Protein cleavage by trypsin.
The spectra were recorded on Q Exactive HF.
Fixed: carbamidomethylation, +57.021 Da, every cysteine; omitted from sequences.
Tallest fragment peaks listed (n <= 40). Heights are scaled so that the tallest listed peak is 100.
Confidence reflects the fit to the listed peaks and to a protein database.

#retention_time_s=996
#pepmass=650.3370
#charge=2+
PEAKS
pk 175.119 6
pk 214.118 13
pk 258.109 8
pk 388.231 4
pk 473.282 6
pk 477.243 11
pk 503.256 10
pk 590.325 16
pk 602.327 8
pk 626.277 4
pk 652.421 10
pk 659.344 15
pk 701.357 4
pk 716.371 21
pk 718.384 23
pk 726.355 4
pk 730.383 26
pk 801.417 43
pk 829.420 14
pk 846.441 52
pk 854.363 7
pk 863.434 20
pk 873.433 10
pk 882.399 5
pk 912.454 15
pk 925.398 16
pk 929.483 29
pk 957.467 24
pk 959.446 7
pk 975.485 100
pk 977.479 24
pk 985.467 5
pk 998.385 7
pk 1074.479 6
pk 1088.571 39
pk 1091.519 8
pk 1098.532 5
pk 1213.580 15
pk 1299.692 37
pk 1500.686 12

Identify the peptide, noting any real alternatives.
1. GEALQAAGEAAVGR: 99%

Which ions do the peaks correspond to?
175.12  y1
258.11  b3
473.28  y5
602.33  y6
659.34  y7
730.38  y8
801.42  y9
912.45  y10-NH3
929.48  y10

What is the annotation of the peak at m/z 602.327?
m/z 602.327 is y6: the last 6 residues (EAAVGR), charge 1+.

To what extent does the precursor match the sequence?
Against the calculated m/z of 650.3362, the error is +1.2 ppm.